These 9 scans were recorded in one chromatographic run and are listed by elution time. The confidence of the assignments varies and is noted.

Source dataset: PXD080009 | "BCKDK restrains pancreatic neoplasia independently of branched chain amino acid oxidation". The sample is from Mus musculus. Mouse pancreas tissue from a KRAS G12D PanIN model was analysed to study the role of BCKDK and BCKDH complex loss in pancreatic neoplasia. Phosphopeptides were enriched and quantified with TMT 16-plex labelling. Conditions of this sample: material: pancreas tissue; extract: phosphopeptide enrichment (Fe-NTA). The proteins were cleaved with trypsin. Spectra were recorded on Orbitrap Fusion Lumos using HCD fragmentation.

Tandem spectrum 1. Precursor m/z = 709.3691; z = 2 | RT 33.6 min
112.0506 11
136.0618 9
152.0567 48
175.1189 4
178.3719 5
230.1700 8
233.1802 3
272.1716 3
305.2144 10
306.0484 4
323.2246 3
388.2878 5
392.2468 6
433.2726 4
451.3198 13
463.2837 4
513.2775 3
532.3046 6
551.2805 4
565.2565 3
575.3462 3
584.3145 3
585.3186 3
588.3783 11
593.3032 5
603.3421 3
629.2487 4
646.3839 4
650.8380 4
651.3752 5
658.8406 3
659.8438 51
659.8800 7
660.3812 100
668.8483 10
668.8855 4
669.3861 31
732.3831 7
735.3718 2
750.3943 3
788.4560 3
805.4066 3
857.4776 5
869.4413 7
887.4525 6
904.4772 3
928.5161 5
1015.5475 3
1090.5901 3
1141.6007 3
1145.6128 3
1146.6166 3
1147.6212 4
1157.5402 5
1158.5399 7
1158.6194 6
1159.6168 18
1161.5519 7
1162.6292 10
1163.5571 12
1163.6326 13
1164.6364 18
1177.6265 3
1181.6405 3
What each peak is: 305.2144 [cleaved tag] | 392.2468 [b1] | 451.3198 [y1] | 463.2837 [b2] | 532.3046 [b3-H3PO4] | 588.3783 [y2] | 603.3421 [b4-H3PO4] | 660.3812 [precursor-H3PO4^2] | 732.3831 [b5-H3PO4] | 788.4560 [y4] | 857.4776 [y5-H3PO4] | 869.4413 [b6-H3PO4] | 928.5161 [y6-H3PO4]
Interpretation: (tmtpro)-SAS(ph)AEHK(tmtpro)
Reliability: 0.99

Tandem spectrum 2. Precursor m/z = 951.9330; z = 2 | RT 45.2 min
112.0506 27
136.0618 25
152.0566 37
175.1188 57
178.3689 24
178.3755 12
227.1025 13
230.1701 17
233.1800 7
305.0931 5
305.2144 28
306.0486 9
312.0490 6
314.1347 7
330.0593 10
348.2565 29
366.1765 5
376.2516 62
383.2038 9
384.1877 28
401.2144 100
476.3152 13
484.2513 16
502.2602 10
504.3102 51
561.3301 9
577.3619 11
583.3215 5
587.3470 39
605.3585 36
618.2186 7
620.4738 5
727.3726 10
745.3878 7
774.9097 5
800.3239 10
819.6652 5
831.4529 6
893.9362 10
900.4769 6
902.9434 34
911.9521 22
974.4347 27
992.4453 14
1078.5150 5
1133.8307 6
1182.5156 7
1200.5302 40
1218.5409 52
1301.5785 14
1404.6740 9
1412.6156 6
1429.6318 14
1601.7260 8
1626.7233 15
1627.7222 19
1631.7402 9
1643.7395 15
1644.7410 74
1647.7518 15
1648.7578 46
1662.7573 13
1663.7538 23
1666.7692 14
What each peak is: 175.1188 [y1] | 227.1025 [PE internal] | 305.0931 [SC(cam)G internal] | 305.2144 [cleaved tag] | 314.1347 [PES internal] | 348.2565 [a1] | 376.2516 [b1] | 383.2038 [y3-H2O] | 384.1877 [y3-NH3] | 401.2144 [y3] | 476.3152 [a2] | 484.2513 [y4-H3PO4] | 504.3102 [b2] | 577.3619 [a3] | 583.3215 [y5-H3PO4] | 587.3470 [b3-H2O] | 605.3585 [b3] | 618.2186 [PESC(cam)GS internal] | 727.3726 [y7-H3PO4] | 831.4529 [b5] | 900.4769 [b6-H2O] | 902.9434 [precursor-H3PO4^2] | 974.4347 [y9-H3PO4] | 1078.5150 [b7] | 1200.5302 [y11-H3PO4] | 1301.5785 [y12-H3PO4] | 1404.6740 [b11-H3PO4] | 1429.6318 [y13-H3PO4]
Interpretation: (tmtpro)-AQTPESC(cam)GSVT(ph)PER
Reliability: 0.90
Close rivals: (tmtpro)-AQTPESC(cam)GS(ph)VTPER (prob. 0.05)
The fragments leave the site open.

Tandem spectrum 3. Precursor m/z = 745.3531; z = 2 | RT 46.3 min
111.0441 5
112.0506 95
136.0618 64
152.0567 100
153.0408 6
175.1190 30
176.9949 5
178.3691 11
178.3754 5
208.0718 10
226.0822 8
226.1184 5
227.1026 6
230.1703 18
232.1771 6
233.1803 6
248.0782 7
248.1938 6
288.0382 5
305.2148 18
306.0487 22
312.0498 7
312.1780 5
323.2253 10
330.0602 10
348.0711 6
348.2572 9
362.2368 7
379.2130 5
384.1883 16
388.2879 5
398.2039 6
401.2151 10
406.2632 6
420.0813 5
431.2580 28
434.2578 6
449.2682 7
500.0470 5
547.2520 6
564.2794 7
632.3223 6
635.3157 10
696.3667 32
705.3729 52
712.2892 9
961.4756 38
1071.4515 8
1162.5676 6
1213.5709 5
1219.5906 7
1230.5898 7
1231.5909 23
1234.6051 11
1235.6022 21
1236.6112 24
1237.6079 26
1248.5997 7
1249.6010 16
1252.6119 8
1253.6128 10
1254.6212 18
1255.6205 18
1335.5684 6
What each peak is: 175.1190 [y1] | 305.2148 [cleaved tag] | 362.2368 [b1] | 384.1883 [y3-NH3] | 401.2151 [y3] | 431.2580 [b2-H3PO4] | 547.2520 [y4-NH3] | 564.2794 [y4] | 635.3157 [y5] | 696.3667 [precursor-H3PO4^2] | 961.4756 [y8]
Interpretation: (tmtpro)-GS(ph)PTQAYPER
Reliability: 0.98

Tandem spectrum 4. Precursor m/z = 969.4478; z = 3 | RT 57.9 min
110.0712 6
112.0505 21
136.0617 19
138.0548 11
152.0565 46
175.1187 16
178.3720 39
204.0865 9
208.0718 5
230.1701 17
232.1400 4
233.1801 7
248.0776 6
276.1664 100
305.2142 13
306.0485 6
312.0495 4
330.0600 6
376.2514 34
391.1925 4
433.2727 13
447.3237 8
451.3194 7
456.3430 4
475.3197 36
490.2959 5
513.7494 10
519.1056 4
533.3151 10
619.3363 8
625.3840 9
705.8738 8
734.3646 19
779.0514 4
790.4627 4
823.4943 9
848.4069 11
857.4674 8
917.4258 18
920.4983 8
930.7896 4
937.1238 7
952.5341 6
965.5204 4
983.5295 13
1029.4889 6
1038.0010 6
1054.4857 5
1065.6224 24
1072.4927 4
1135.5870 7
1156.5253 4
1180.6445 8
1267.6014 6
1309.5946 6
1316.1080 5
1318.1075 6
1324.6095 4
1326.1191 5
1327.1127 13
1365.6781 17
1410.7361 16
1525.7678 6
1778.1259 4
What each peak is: 110.0712 [immonium H] | 175.1187 [y1] | 276.1664 [y2] | 305.2142 [cleaved tag] | 391.1925 [y3] | 433.2727 [b1] | 490.2959 [b2] | 533.3151 [y6^2] | 619.3363 [b3] | 705.8738 [y9^2] | 734.3646 [b4] | 790.4627 [DLEK(tmtpro) internal] | 823.4943 [y4] | 848.4069 [b5] | 917.4258 [b6-H3PO4] | 952.5341 [y5] | 1038.0010 [y15-H3PO4^2] | 1054.4857 [b7-H3PO4] | 1065.6224 [y6] | 1180.6445 [y7] | 1410.7361 [y9] | 1525.7678 [y10]
Interpretation: (tmtpro)-QGEDNS(ph)HTQDTEDLEK(tmtpro)DTR
Reliability: 0.50
Close rivals: (tmtpro)-QGEDNSHT(ph)QDTEDLEK(tmtpro)DTR (prob. 0.45)
The fragments leave the site open.

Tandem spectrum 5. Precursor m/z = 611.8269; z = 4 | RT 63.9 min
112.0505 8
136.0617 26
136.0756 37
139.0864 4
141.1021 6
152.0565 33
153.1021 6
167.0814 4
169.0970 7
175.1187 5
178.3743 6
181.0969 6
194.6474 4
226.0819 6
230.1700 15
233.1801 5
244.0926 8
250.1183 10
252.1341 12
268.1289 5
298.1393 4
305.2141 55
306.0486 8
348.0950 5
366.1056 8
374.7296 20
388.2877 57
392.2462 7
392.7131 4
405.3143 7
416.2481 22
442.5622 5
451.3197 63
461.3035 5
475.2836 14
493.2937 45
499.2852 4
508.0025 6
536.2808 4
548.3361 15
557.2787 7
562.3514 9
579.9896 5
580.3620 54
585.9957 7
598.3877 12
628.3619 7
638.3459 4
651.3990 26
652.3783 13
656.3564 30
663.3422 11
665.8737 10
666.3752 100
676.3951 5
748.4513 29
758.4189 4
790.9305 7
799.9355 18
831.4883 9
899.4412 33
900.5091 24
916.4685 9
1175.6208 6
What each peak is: 136.0756 [immonium Y] | 141.1021 [PA-CO internal] | 169.0970 [PA internal] | 244.0926 [QD internal] | 298.1393 [PAE internal] | 305.2141 [cleaved tag] | 348.0950 [PST(ph)-H2O internal] | 366.1056 [PST(ph) internal] | 374.7296 [y4^2] | 392.2462 [b1] | 416.2481 [y5-H3PO4^2] | 451.3197 [y1] | 475.2836 [b2-H2O] | 493.2937 [b2] | 548.3361 [DK(tmtpro) internal] | 557.2787 [y7^2] | 562.3514 [y2-H2O] | 580.3620 [y2] | 628.3619 [a3] | 638.3459 [b3-H2O] | 651.3990 [y3] | 656.3564 [b3] | 666.3752 [b6^2] | 676.3951 [QDK(tmtpro) internal] | 748.4513 [y4] | 758.4189 [b8^2] | 799.9355 [b9-H3PO4^2] | 831.4883 [y5-H3PO4] | 899.4412 [b5]
Interpretation: (tmtpro)-STYQDK(tmtpro)PST(ph)PAEK(tmtpro)
Reliability: 0.98

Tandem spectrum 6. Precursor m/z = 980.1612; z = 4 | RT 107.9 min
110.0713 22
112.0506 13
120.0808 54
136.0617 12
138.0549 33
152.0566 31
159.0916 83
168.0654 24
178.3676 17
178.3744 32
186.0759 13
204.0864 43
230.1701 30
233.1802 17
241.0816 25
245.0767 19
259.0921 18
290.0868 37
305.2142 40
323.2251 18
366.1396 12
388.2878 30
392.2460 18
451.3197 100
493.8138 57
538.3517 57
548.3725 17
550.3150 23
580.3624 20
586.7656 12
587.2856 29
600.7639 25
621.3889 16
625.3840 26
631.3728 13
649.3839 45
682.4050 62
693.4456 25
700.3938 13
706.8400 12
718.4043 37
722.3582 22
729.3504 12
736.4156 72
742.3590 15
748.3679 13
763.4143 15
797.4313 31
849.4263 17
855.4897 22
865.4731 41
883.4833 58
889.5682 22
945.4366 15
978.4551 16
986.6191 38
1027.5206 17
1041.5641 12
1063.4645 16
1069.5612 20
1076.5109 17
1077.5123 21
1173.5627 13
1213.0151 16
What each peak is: 120.0808 [immonium F] | 159.0916 [immonium W] | 245.0767 [DE internal] | 305.2142 [cleaved tag] | 392.2460 [b1] | 451.3197 [y1] | 538.3517 [y2] | 550.3150 [b3] | 621.3889 [a4] | 625.3840 [y3] | 631.3728 [b4-H2O] | 649.3839 [b4] | 682.4050 [y4] | 718.4043 [b5-H2O] | 736.4156 [b5] | 748.3679 [y11-H3PO4^2] | 797.4313 [y5] | 855.4897 [a6] | 865.4731 [b6-H2O] | 883.4833 [b6] | 1027.5206 [y7] | 1041.5641 [a7] | 1069.5612 [b7]
Interpretation: (tmtpro)-STGVSFWTQDS(ph)DENEQERQS(ph)DTEDGSSK(tmtpro)
Reliability: 0.50
Close rivals: (tmtpro)-STGVSFWT(ph)QDSDENEQERQS(ph)DTEDGSSK(tmtpro) (prob. 0.25); (tmtpro)-STGVSFWT(ph)QDS(ph)DENEQERQSDTEDGSSK(tmtpro) (prob. 0.05)
The fragments leave the site open.

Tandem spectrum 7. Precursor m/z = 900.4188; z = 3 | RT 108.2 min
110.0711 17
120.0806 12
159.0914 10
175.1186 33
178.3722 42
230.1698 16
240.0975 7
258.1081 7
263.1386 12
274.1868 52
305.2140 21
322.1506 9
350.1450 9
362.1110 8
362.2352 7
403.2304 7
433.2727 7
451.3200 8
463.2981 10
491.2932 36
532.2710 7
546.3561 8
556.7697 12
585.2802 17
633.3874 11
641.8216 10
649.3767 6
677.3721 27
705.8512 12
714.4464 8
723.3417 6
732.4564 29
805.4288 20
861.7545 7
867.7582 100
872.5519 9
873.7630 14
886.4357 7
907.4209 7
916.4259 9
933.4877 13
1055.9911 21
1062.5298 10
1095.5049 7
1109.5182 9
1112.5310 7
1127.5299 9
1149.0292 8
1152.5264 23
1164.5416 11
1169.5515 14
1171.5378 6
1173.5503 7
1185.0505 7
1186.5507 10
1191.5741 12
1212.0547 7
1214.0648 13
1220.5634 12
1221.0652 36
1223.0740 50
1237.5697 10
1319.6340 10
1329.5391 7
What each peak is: 159.0914 [immonium W] | 175.1186 [y1] | 240.0975 [QE-H2O internal] | 258.1081 [QE internal] | 274.1868 [y2] | 305.2140 [cleaved tag] | 403.2304 [y3] | 463.2981 [a1] | 491.2932 [b1] | 532.2710 [y4] | 556.7697 [y9-H3PO4^2] | 585.2802 [y10-H3PO4^2] | 641.8216 [y11-H3PO4^2] | 649.3767 [a2] | 677.3721 [b2] | 705.8512 [y12-H3PO4^2] | 805.4288 [b3] | 867.7582 [precursor-H3PO4^3] | 886.4357 [y7-H3PO4] | 933.4877 [b4] | 1055.9911 [y17-H3PO4^2] | 1062.5298 [b5] | 1112.5310 [y9-H3PO4] | 1164.5416 [b16-H3PO4^2] | 1169.5515 [y10-H3PO4] | 1191.5741 [b6] | 1319.6340 [b7]
Interpretation: (tmtpro)-WWQQEEQLGPEES(ph)REEVR
Reliability: 0.99

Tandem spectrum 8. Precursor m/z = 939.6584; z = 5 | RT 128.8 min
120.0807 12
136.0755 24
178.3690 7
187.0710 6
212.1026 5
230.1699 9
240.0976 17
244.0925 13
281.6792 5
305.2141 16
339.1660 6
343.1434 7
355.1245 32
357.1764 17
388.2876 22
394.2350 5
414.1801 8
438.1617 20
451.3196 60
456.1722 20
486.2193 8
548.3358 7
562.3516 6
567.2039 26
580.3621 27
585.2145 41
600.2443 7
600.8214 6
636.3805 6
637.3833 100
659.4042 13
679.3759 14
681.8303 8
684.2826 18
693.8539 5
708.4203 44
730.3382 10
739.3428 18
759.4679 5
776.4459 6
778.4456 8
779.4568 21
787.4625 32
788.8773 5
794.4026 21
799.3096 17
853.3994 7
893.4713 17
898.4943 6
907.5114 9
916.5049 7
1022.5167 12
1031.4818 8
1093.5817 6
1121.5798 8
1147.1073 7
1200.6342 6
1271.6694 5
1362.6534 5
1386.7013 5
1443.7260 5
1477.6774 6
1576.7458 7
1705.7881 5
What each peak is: 187.0710 [AD internal] | 240.0976 [b2-H3PO4] | 244.0925 [QD internal] | 281.6792 [y2-H2O^2] | 305.2141 [cleaved tag] | 339.1660 [ELN-H2O internal] | 343.1434 [PMN internal] | 355.1245 [b3-H3PO4] | 357.1764 [ELN internal] | 414.1801 [PMNA internal] | 451.3196 [y1] | 456.1722 [b4-H3PO4] | 486.2193 [ELNE internal] | 548.3358 [K(tmtpro)D internal] | 562.3516 [y2-H2O] | 580.3621 [y2] | 585.2145 [b5-H3PO4] | 600.2443 [PMNAAD internal] | 637.3833 [y3] | 659.4042 [PEK(tmtpro) internal] | 679.3759 [DMK(tmtpro) internal] | 681.8303 [b9-H3PO4^2] | 684.2826 [b6-H3PO4] | 708.4203 [y4] | 739.3428 [b10-H3PO4^2] | 776.4459 [K(tmtpro)DVE internal] | 778.4456 [VDMK(tmtpro) internal] | 779.4568 [y5] | 787.4625 [PEK(tmtpro)Q internal] | 788.8773 [b11-H3PO4^2] | 794.4026 [DMK(tmtpro)D internal] | 799.3096 [b7-H3PO4] | 853.3994 [b12-H3PO4^2] | 907.5114 [y7] | 1031.4818 [b15-H3PO4^2] | 1093.5817 [y9] | 1147.1073 [y17^2] | 1362.6534 [b9-H3PO4] | 1477.6774 [b10-H3PO4] | 1576.7458 [b11-H3PO4] | 1705.7881 [b12-H3PO4]
Interpretation: (ac)-S(ph)QDTEVDMK(tmtpro)DVELNELEPEK(tmtpro)QPMNAADGAAAGEK(tmtpro)
Reliability: 0.99

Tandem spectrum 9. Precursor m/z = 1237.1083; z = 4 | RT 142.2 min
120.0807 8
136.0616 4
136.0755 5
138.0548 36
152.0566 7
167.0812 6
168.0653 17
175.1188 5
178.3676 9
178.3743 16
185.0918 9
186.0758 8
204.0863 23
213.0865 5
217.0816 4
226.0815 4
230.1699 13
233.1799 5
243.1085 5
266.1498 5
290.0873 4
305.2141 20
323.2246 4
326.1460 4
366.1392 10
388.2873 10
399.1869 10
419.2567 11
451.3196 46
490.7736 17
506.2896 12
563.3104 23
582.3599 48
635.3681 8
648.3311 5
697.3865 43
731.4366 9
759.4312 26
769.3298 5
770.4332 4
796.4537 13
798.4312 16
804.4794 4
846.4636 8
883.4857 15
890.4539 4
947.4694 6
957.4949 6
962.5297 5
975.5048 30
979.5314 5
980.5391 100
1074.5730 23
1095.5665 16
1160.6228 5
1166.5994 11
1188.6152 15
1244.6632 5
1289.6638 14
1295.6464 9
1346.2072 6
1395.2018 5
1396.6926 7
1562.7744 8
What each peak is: 120.0807 [immonium F] | 167.0812 [PS-H2O internal] | 185.0918 [PS internal] | 213.0865 [DP internal] | 217.0816 [SE internal] | 243.1085 [NQ internal] | 305.2141 [cleaved tag] | 399.1869 [DPSV internal] | 419.2567 [b1] | 451.3196 [y1] | 490.7736 [y6^2] | 506.2896 [b2] | 563.3104 [b3] | 582.3599 [y2] | 648.3311 [y9^2] | 697.3865 [y3] | 731.4366 [a5] | 759.4312 [b5] | 796.4537 [y4] | 804.4794 [K(tmtpro)EEL internal] | 846.4636 [b6] | 883.4857 [y5] | 957.4949 [b7-H2O] | 962.5297 [y6-H2O] | 975.5048 [b7] | 980.5391 [y6] | 1074.5730 [b8] | 1095.5665 [y7] | 1160.6228 [b17-H3PO4^2] | 1166.5994 [y8] | 1188.6152 [b9] | 1289.6638 [b10] | 1295.6464 [y9] | 1346.2072 [b20-H3PO4^2] | 1395.2018 [b20^2] | 1396.6926 [y10] | 1562.7744 [b13-H3PO4]
Interpretation: (tmtpro)-NSGPVSEVNTGFS(ph)PEVK(tmtpro)EELNGSFLNQTEADPSVDMK(tmtpro)
Reliability: 0.95